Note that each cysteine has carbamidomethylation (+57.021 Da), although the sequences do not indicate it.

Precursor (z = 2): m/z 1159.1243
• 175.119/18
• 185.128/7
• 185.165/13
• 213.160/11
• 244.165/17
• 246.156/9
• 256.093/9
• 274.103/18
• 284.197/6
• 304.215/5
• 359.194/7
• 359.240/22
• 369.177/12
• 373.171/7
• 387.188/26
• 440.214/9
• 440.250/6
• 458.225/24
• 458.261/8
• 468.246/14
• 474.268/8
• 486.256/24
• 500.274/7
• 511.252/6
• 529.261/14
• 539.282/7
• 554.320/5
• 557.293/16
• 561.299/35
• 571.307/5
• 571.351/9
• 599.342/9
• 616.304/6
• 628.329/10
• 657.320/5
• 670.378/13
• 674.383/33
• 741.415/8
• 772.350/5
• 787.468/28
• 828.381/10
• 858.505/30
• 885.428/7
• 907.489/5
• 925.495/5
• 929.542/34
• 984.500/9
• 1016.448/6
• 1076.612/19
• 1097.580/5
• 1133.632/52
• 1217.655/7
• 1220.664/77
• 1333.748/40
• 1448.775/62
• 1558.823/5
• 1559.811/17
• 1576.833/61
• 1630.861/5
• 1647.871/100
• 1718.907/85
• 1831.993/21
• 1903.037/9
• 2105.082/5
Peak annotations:
  175.119 y1 +R
  246.156 y2 +A
  359.240 y3 +I
  474.268 y4 +D
  561.299 y5 +S
  674.383 y6 +L
  787.468 y7 +L
  858.505 y8 +A
  929.542 y9 +A
  1076.612 y10 +F
  1133.632 y11 +G
  1220.664 y12 +S
  1333.748 y13 +L
  1448.775 y14 +D
  1576.833 y15 +Q
  1647.871 y16 +A
  1718.907 y17 +A
  1831.993 y18 +L
  1903.037 y19 +A
  2105.082 y21 +N[+0.9840]S
  213.160 b2 +VL
  486.256 b5 +N[+0.9840]SA
  599.342 b6 +L
  670.378 b7 +A
  741.415 b8 +A
  984.500 b10 +QD
  1097.580 b11 +L
  1558.823 y15-H2O
  1559.811 y15-NH3
  907.489 y18-H2O++
  468.246 b5-H2O
  185.165 a2
  458.261 a5
  185.128 int. AL
  256.093 int. N[+0.9840]SA-H2O
  274.103 int. N[+0.9840]SA
  373.171 int. DLSG
  387.188 int. LN[+0.9840]SA
Suggested sequence: VLN[+0.9840]SALAAQDLSGFAALLSDIAR
Est. probability: 95%
Runners-up: none close
Modified residues: deamidation on N3 | Molecular formula: C102H169N27O34 | Intensity explained: 81% | Backbone bonds with an ion: 20 of 22 | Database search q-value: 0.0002 | Residues the ladder does not order: V1-L2, N3-S4

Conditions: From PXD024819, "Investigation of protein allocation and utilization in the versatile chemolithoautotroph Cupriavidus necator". Material from Cupriavidus necator H16 was analysed. The study asks how the chemolithoautotroph Cupriavidus necator H16 allocates its proteome across growth conditions. Cells were grown in chemostats limited by fructose, formate, succinate or ammonium, with the dilution (growth) rate raised stepwise from 0.05 to 0.25 per hour. Steady-state proteomes were quantified label-free and used to constrain a resource balance analysis model. Recorded for this sample: strain: H16 (DSM 428); genome: GCA_000009285.2; material: whole cells; setting: chemostat steady state; medium: minimal medium, ammonium limitation (fructose carbon source); dilution rate: 0.25 per hour. Digestion was done with trypsin. How were the spectra acquired? On Q Exactive HF, using HCD.